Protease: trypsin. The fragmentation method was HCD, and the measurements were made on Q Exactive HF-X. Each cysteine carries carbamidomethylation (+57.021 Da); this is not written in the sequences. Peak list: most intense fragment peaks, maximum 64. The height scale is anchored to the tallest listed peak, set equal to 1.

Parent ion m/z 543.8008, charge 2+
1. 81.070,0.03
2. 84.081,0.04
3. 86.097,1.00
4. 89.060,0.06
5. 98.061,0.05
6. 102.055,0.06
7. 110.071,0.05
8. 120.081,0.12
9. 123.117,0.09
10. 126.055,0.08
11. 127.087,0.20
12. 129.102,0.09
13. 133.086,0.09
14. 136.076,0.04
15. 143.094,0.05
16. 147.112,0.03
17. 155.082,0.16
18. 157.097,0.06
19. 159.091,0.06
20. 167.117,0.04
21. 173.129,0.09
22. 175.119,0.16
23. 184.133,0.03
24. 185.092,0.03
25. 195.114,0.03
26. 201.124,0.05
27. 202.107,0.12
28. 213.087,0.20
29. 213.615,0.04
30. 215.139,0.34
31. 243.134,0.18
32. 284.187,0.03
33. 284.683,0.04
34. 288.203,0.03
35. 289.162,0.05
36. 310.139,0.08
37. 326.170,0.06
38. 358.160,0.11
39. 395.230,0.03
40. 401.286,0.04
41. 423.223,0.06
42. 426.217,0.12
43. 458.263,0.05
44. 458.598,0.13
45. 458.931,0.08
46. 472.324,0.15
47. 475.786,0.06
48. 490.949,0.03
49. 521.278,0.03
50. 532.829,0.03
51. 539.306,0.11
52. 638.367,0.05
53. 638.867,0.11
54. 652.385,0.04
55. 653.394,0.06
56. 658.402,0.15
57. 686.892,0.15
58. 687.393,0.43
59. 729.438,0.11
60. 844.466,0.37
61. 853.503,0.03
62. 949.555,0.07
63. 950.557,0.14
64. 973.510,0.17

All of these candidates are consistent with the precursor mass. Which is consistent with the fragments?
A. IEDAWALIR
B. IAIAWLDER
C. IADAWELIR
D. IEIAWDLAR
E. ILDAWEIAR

Pick A, IEDAWALIR.

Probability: 99%
Ions assigned:
| m/z | ion |
|---|---|
| 86.10 | immonium L/I |
| 102.06 | immonium E |
| 159.09 | immonium W |
| 175.12 | y1 |
| 215.14 | a2 |
| 243.13 | b2 |
| 288.20 | y2 |
| 358.16 | b3 |
| 401.29 | y3 |
| 472.32 | y4 |
| 658.40 | y5 |
| 729.44 | y6 |
| 844.47 | y7 |
| 973.51 | y8 |
Looks chimeric with: VGPPPDLPSLLLHNR (3+), giving b2 157.10, y2 289.16, y3 426.22, y4 539.31, y5 652.39, y8 949.56